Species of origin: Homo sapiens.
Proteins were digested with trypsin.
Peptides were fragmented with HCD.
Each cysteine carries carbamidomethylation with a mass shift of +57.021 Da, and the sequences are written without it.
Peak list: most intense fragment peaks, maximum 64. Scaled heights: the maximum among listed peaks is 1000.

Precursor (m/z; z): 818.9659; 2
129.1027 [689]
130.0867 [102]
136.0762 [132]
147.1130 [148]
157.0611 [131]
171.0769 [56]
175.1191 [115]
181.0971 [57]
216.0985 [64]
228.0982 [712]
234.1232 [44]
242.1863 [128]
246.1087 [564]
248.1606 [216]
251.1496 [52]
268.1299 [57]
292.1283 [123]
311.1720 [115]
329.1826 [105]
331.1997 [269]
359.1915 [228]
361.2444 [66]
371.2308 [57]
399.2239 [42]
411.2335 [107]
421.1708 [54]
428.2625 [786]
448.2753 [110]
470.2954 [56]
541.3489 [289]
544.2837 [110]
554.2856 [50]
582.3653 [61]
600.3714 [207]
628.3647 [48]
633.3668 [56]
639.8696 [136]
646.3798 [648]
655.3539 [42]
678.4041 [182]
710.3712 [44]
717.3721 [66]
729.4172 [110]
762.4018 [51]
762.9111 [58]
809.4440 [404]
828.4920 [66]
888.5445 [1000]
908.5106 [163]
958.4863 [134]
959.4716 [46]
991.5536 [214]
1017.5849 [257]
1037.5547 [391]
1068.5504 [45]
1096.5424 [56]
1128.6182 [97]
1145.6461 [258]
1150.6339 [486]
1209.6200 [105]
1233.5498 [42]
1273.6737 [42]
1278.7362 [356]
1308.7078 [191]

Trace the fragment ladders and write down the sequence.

At charge 2+, a precursor m/z of 818.9659 gives a neutral mass of 1635.917 Da.

The y series goes from the C-terminus, and its starting value is water plus a proton (19.018):
y1 147.1130: +128.0952 = K
y2 248.1606: +101.0476 = T
y3 361.2444: +113.0838 = L/I
y4 448.2753: +87.0309 = S
y6 646.3798: +198.1045 = a gap that could be P + T
y7 809.4440: +163.0642 = Y
y8 908.5106: +99.0666 = V
y9 1037.5547: +129.0441 = E
y10 1150.6339: +113.0792 = L/I
y11 1278.7362: +128.1023 = K
From the final y ion to the full peptide (MH+): 358.19 = an unread stretch

b ions, from the N-terminus, starting at a proton (1.007):
b ion 246.1087: +245.1014 = a gap that could be M + N
b ion 359.1915: +113.0828 = L/I
b ion 600.3714: +241.1799 = a gap that could be K + L/I
b ion 729.4172: +129.0458 = E
b ion 828.4920: +99.0748 = V
b ion 991.5536: +163.0616 = Y

That gives <245.1014>LKLEVY<198.1045>SLTK; these steps do not settle the rest. I and L are not distinguished.

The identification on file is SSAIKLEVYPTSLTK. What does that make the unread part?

SSA weighs 245.101, for the gap of 245.1014.
PT weighs 198.100, for the gap of 198.1045.
Whole peptide: calculated 1635.908 Da, measured 1635.917.

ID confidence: secure
Labelled peaks: 228.0982 (b_3-H2O+), 129.1027 (y_1-H2O+), 646.3798 (y_6+), 246.1087 (b_3+), 1150.6339 (y_10+), 809.4440 (y_7+), 1037.5547 (y_9+), 1278.7362 (y_11+), 331.1997 (a_4+), 359.1915 (b_4+), 248.1606 (y_2+), 991.5536 (b_9+), 600.3714 (b_6+), 908.5106 (y_8+), 147.1130 (y_1+), 639.8696 (y_11++), 136.0762 (imm. Y), 157.0611 (b_2-H2O+), 242.1863 (int IK), 448.2753 (y_4+), 729.4172 (b_7+), 130.0867 (y_1-NH3+), 828.4920 (b_8+), 361.2444 (y_3+), 582.3653 (b_6-H2O+), 371.2308 (int KLE), 470.2954 (int KLEV), 628.3647 (y_6-H2O+), 399.2239 (int PTSL)